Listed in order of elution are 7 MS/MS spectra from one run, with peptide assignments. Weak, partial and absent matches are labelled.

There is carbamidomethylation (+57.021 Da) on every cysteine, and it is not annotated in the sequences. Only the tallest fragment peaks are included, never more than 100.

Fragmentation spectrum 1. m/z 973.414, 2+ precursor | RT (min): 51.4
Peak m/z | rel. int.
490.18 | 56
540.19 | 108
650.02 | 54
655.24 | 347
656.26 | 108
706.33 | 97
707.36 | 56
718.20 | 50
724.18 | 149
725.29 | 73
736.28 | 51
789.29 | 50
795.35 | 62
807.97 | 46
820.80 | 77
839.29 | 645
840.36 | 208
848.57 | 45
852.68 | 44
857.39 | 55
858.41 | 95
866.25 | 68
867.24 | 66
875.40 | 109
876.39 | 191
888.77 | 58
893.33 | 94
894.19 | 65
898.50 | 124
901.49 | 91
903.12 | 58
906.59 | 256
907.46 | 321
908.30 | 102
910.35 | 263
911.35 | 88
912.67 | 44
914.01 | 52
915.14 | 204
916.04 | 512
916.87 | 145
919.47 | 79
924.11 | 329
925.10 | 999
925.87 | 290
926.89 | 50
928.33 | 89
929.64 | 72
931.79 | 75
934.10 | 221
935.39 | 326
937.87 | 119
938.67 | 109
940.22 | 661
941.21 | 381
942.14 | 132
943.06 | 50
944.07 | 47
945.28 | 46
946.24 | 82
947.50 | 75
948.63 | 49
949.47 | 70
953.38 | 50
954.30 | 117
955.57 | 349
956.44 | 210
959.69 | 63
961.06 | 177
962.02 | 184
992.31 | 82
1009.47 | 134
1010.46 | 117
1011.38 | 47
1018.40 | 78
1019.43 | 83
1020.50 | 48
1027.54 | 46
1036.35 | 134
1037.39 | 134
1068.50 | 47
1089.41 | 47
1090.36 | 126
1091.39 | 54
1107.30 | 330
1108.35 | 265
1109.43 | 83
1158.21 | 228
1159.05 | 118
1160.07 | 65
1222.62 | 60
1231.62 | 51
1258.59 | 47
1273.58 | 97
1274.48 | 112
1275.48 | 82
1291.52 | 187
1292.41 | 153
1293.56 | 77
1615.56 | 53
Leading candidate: LGGS[Phospho]PTNGNSAAPSPPESEP (80%); LGGSPT[Phospho]NGNSAAPSPPESEP (10%)
The site of the modification is ambiguous.
From protein: Diphosphoinositol polyphosphate phosphohydrolase 3-alpha (Nudt10, P0C027)
Taxon: Mus musculus
Assignments (best match):
* 540.19 = y5-18
* 655.24 = y6
* 656.26 = y6+i
* 724.18 = y7-18
* 725.29 = y7-18+i
* 736.28 = a8
* 839.29 = y8
* 840.36 = y8+i
* 893.33 = y9-17
* 894.19 = y9-17+i
* 910.35 = y9
* 911.35 = y9+i
* 924.11 = p-98^2
* 1009.47 = b12-98
* 1018.40 = b11-18
* 1036.35 = b11
* 1068.50 = y11
* 1089.41 = b12-18
* 1090.36 = b12-17
* 1091.39 = b12-17+i
* 1107.30 = b12
* 1108.35 = b12+i
* 1274.48 = b14-17
* 1275.48 = b14-17+i
* 1291.52 = b14
* 1292.41 = b14+i

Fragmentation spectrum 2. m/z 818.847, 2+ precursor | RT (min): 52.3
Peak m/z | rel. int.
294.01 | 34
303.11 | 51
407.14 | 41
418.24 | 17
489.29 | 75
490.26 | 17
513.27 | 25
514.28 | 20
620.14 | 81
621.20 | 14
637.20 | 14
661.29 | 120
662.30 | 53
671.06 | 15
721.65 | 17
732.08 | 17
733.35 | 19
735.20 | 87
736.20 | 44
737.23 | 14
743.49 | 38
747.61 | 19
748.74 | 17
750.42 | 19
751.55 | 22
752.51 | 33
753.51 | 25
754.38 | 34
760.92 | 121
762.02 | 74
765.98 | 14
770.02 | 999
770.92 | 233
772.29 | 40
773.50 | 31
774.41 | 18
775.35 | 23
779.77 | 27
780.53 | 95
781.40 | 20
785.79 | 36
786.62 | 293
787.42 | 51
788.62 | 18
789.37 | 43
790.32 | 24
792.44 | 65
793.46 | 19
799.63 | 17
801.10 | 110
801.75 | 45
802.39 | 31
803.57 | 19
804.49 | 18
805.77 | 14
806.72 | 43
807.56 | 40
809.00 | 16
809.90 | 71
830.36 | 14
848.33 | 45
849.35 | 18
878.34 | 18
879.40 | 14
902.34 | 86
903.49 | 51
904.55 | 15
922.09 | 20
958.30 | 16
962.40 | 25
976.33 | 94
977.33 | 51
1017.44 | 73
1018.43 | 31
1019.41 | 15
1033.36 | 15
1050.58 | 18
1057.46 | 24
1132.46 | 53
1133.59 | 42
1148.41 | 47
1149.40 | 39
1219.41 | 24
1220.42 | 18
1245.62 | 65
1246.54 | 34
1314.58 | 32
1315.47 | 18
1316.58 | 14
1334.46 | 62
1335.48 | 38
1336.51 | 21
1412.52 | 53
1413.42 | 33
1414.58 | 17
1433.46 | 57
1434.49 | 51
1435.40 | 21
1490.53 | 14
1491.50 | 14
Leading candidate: SHS[Phospho]LDDLQGDADVGK (95%)
Modified residues: phosphorylation on S3
Molecular formula: C63H102N19O30P
Calculated mass: 1635.6778 Da
Matched intensity: 58%
From protein: SAM and SH3 domain-containing protein 1 (Sash1, P59808)
Taxon: Mus musculus
Assignments:
* 294.01 = b3-98
* 303.11 = y3
* 407.14 = b4-98
* 489.29 = y5
* 490.26 = y5+i
* 620.14 = b5
* 621.20 = b5+i
* 637.20 = b6-98
* 661.29 = y7
* 662.30 = y7+i
* 735.20 = b6
* 736.20 = b6+i
* 770.02 = p-98^2
* 772.29 = y8-17
* 775.35 = y14^2
* 789.37 = y8
* 790.32 = y8+i
* 809.90 = p-18^2
* 848.33 = b7
* 849.35 = b7+i
* 878.34 = b8-98
* 902.34 = y9
* 903.49 = y9+i
* 976.33 = b8
* 977.33 = b8+i
* 1017.44 = y10
* 1018.43 = y10+i
* 1033.36 = b9
* 1132.46 = y11
* 1133.59 = y11+i
* 1148.41 = b10
* 1149.40 = b10+i
* 1219.41 = b11
* 1220.42 = b11+i
* 1245.62 = y12
* 1246.54 = y12+i
* 1314.58 = y13-98
* 1315.47 = y13-98+i
* 1334.46 = b12
* 1412.52 = y13
* 1413.42 = y13+i
* 1433.46 = b13
* 1434.49 = b13+i

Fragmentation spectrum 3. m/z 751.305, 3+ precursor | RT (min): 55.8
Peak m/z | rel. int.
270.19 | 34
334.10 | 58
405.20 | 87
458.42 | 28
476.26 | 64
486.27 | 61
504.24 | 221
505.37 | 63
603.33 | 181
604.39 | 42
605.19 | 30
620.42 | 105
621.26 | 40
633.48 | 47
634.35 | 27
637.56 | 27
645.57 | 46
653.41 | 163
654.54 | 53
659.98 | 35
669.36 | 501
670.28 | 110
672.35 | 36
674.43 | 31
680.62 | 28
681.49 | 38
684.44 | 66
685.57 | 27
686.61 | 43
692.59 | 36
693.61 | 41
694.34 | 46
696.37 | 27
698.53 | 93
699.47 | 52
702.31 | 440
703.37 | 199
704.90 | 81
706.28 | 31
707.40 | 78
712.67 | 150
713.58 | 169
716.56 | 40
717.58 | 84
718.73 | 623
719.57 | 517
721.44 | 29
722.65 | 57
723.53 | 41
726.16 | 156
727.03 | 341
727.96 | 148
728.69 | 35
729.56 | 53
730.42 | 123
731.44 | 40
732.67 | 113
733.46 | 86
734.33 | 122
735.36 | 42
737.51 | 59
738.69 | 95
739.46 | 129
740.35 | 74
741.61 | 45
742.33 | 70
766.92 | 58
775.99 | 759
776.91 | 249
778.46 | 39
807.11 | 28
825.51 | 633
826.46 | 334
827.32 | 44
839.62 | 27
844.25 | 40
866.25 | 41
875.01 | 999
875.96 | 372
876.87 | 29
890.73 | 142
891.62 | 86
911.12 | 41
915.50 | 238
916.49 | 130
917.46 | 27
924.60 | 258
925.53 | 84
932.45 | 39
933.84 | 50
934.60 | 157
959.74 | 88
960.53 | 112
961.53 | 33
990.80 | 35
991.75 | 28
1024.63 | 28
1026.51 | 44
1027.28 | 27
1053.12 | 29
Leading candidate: FGEAVVVGRPGS[Phospho]GDGDS[Phospho]DQSR (60%); FGEAVVVGRPGS[Phospho]GDGDSDQS[Phospho]R (35%)
The site of the modification is ambiguous.
From protein: Voltage-dependent R-type calcium channel subunit alpha-1E (Cacna1e, Q61290)
Taxon: Mus musculus
Assignments (best match):
* 334.10 = b3
* 405.20 = b4
* 504.24 = b5
* 603.33 = b6
* 604.39 = b6+i
* 620.42 = y12-98^2 or y11^2
* 669.36 = y12^2
* 672.35 = y5
* 698.53 = y13-98^2
* 702.31 = b7
* 703.37 = b7+i
* 704.90 = b14^2
* 718.73 = p-98^3
* 727.03 = y14-98^2
* 775.99 = y14^2
* 825.51 = y15^2 or b17-98^2
* 844.25 = y7
* 875.01 = y16^2
* 915.50 = b9
* 916.49 = b9+i
* 924.60 = y17^2
* 959.74 = y18^2

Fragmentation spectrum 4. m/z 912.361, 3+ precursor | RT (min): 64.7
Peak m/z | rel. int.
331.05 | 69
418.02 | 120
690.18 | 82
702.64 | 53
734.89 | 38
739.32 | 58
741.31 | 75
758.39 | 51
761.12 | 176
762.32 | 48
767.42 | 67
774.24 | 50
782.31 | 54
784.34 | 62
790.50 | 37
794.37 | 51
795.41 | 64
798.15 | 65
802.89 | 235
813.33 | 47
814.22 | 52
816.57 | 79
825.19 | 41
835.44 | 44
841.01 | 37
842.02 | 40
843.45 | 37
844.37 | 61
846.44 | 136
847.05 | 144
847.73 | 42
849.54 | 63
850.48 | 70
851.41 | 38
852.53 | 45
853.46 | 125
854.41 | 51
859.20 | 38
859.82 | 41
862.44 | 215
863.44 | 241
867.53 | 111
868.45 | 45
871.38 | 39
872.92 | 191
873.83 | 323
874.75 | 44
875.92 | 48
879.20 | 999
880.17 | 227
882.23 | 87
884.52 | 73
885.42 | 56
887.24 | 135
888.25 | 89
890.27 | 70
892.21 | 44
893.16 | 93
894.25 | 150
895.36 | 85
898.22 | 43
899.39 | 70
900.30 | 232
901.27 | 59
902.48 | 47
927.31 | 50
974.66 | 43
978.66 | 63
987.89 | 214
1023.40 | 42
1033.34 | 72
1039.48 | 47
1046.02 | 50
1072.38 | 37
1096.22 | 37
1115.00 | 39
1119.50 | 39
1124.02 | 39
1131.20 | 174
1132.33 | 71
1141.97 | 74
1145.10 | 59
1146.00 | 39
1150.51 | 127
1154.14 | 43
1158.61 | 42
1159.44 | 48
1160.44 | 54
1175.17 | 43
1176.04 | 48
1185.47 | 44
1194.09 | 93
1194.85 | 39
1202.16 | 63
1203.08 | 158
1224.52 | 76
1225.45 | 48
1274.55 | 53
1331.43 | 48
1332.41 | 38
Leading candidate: FDDS[Phospho]DTEQIAEEGDDNLANSASPSK (75%); FDDSDT[Phospho]EQIAEEGDDNLANSASPSK (10%)
The site of the modification is ambiguous.
From protein: 1-phosphatidylinositol 3-phosphate 5-kinase (Pikfyve, Q9Z1T6)
Taxon: Mus musculus
Assignments (best match):
* 331.05 = y3
* 418.02 = y4
* 690.18 = y7
* 761.12 = b6 or y8
* 802.89 = y16^2
* 873.83 = b15^2
* 882.23 = b16-98^2
* 987.89 = y19^2 or b17^2
* 1033.34 = b9-98
* 1131.20 = b9
* 1132.33 = b9+i
* 1150.51 = b21-18^2
* 1203.08 = b22^2
* 1331.43 = b11
* 1332.41 = b11+i

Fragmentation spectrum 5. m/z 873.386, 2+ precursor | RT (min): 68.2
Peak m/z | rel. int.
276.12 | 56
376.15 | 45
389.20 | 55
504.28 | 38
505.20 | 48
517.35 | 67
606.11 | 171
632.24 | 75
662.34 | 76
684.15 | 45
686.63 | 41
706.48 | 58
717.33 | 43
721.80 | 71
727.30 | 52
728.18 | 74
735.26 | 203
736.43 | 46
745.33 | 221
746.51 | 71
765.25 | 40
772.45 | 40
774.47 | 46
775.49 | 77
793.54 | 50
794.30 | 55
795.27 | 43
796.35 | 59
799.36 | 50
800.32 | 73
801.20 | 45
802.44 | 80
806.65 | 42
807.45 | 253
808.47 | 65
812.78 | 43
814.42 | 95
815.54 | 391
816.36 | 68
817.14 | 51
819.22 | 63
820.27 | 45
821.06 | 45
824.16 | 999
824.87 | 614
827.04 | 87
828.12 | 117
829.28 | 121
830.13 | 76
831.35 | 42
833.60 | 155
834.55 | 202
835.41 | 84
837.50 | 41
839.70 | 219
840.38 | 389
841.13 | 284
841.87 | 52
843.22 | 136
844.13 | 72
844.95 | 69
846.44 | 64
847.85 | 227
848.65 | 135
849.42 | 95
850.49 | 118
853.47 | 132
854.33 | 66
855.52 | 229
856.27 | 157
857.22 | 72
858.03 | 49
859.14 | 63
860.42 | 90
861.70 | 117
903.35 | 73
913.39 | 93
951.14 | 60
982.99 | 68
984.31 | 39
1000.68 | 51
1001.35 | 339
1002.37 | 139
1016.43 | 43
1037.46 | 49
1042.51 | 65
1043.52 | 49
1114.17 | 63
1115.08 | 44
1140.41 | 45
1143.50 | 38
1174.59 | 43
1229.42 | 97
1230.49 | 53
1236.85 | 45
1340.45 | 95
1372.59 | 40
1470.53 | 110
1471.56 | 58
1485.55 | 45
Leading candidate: FQIQDIS[Phospho]VETEDNK (99%)
Modified residues: phosphorylation on S7
Molecular formula: C71H113N18O31P
Calculated mass: 1744.7557 Da
Matched intensity: 34%
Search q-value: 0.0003
Assignments:
* 276.12 = b2
* 376.15 = y3
* 389.20 = b3
* 505.20 = y4
* 517.35 = b4
* 606.11 = y5 or y10-18^2
* 632.24 = b5
* 727.30 = b6-18
* 735.26 = y6
* 736.43 = y6+i
* 745.33 = b6
* 746.51 = b6+i
* 814.42 = b7-98
* 824.16 = p-98^2
* 903.35 = y8-98
* 913.39 = b8-98
* 984.31 = y8-17
* 1001.35 = y8
* 1002.37 = y8+i
* 1016.43 = y9-98
* 1042.51 = b9-98
* 1043.52 = b9-98+i
* 1140.41 = b9
* 1143.50 = b10-98
* 1229.42 = y10
* 1230.49 = y10+i
* 1340.45 = y11-17
* 1372.59 = y12-98
* 1470.53 = y12
* 1471.56 = y12+i
* 1485.55 = b12

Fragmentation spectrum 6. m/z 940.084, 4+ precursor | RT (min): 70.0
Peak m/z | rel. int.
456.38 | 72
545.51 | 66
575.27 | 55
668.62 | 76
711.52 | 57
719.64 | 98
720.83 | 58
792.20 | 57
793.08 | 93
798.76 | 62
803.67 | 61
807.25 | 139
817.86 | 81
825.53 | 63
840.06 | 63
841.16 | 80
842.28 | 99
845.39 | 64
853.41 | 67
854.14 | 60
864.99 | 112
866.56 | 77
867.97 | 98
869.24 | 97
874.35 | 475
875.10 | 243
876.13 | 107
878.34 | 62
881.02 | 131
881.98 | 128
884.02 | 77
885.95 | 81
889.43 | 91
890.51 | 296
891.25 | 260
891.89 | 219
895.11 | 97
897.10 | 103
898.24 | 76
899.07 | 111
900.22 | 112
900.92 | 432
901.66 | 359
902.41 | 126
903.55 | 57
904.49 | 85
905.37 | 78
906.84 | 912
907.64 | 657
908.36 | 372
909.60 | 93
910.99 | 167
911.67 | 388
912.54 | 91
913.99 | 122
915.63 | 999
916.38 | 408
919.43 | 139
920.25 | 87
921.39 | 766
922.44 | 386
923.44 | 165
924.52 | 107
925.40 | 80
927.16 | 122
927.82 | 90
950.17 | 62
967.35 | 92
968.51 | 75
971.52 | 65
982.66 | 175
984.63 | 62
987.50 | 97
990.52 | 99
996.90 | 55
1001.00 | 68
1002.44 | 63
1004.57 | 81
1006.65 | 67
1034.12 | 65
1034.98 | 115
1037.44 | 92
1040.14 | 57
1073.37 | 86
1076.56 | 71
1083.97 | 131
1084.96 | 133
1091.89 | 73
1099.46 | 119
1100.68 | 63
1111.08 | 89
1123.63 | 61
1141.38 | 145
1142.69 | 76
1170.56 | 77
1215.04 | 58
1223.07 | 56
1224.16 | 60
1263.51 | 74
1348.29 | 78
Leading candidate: FSEM[Oxidation]MDHM[Oxidation]GGDEDVDLPEVDGADDDSQDS[Phospho]DDEK (30%); FSEMM[Oxidation]DHM[Oxidation]GGDEDVDLPEVDGADDDSQDS[Phospho]DDEK (30%); FSEM[Oxidation]M[Oxidation]DHMGGDEDVDLPEVDGADDDSQDS[Phospho]DDEK (25%); anything else (15%)
The site of the modification is ambiguous.
From protein: Prostaglandin E synthase 3 (Ptges3, Q9R0Q7)
Taxon: Mus musculus
Assignments (best match):
* 575.27 = y5-98
* 807.25 = b14^2
* 864.99 = b15^2
* 915.63 = p-98^4
* 921.39 = b16^2
* 1073.37 = y19^2 or y20-98^2
* 1083.97 = b19^2
* 1141.38 = b20^2
* 1348.29 = y11

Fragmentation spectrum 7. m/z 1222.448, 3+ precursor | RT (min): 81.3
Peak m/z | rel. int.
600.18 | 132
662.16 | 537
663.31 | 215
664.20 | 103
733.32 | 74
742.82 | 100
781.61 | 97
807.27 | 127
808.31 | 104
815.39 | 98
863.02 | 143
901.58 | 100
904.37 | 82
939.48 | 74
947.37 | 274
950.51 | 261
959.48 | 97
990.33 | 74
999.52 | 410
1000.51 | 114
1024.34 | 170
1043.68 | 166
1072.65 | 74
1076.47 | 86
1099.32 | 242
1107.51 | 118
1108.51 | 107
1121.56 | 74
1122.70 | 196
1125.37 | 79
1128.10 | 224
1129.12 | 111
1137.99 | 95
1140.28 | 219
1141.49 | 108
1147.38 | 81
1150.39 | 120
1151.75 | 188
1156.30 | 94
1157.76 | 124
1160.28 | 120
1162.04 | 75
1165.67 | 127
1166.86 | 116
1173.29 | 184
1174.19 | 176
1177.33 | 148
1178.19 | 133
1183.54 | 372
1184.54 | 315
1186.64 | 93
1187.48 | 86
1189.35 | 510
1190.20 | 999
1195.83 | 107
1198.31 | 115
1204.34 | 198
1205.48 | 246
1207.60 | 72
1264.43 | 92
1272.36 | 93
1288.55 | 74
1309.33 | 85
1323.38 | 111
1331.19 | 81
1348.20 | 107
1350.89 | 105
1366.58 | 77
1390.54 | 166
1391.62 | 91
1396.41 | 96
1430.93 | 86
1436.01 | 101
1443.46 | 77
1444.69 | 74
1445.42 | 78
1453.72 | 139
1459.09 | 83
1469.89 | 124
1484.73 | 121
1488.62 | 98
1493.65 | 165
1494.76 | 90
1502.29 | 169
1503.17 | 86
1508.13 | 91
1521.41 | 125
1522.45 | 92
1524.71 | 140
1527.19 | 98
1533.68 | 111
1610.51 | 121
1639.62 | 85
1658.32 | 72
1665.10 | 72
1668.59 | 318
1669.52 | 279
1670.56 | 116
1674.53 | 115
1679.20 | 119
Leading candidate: RDDNVNTSEDEDMFPIEMS[Phospho]SDEDT[Phospho]APMDGSR (50%); RDDNVNTSEDEDMFPIEMSS[Phospho]DEDT[Phospho]APMDGSR (40%); RDDNVNTSEDEDMFPIEMS[Phospho]S[Phospho]DEDTAPMDGSR (10%)
The site of the modification is ambiguous.
From protein: phosphatidate phosphatase (Lpin1, A0A5F8MPG1)
Taxon: Mus musculus
Assignments (best match):
* 600.18 = b5
* 662.16 = y6
* 663.31 = y6+i
* 733.32 = y7
* 815.39 = b7
* 990.33 = y17-18^2
* 999.52 = y17^2
* 1072.65 = y18^2
* 1190.20 = p-98^3
* 1195.83 = y20^2
* 1205.48 = b21-98^2
* 1390.54 = b12
* 1391.62 = b12+i
* 1453.72 = b25-98^2
* 1502.29 = b26-98^2 or b25^2
* 1521.41 = b13
* 1522.45 = b13+i
* 1533.68 = y26^2
* 1658.32 = y14
* 1665.10 = b28-18^2
* 1668.59 = b14
* 1669.52 = b14+i

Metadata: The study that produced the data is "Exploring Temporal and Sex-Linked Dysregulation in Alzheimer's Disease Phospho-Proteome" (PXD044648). Organism of origin: Mus musculus. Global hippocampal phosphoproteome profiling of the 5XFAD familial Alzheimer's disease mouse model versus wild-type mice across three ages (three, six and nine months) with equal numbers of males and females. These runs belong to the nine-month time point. Experimental condition: material: hippocampus; time: 9 months of age; extract: TiO2-enriched phosphopeptides. The sample was digested using trypsin. Instrument = LTQ Orbitrap Elite; fragmentation = CID. Fragments were measured at unit resolution, so match them within 0.5 m/z.